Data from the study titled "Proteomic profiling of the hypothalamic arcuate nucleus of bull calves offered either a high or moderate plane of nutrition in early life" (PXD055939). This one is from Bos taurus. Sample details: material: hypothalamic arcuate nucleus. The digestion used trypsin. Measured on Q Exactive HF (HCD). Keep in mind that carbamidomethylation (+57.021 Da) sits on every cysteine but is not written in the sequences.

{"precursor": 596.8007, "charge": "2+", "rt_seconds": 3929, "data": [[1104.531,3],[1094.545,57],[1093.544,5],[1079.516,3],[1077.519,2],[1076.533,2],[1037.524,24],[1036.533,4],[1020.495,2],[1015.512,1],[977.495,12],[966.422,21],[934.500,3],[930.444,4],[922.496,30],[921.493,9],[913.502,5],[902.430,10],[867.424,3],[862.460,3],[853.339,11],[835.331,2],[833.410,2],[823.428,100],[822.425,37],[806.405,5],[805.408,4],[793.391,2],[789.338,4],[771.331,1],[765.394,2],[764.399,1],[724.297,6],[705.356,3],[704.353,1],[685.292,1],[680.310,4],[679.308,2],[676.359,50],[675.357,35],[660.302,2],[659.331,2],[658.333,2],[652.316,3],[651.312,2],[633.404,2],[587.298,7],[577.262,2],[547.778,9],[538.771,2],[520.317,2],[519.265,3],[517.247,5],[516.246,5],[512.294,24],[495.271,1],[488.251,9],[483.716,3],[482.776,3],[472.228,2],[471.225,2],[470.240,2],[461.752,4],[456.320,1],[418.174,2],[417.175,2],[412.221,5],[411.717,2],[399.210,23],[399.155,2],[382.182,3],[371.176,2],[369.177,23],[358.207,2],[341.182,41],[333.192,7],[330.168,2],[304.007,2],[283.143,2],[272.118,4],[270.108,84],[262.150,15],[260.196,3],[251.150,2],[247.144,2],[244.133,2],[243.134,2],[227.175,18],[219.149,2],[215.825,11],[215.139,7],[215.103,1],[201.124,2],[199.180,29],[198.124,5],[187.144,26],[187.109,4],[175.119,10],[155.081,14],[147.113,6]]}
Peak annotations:
* 147.11 = y1
* 199.18 = a2
* 227.18 = b2
* 333.19 = y2
* 483.72 = y7++
* 577.26 = y4
* 660.30 = y5-CH4SO
* 724.30 = y5
* 789.34 = y6-CH4SO
* 835.33 = y6-H2O
* 853.34 = y6
* 902.43 = y7-CH4SO
* 966.42 = y7
* 1015.51 = y8-CH4SO
* 1079.52 = y8
Candidate: LLIEM[+15.9949]EDWK
How sure: probable, 90%
Lower-ranked matches: none in contention
Modifications: oxidation on M5
Precursor mass error: +1.9 ppm
Cleavages seen: 7 of 8
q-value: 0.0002
From protein: Fibrinogen beta chain (FGB, P02676)
Protein positions: 317-325
Protein's organism: Bos taurus
Neutral mass: 1191.587 Da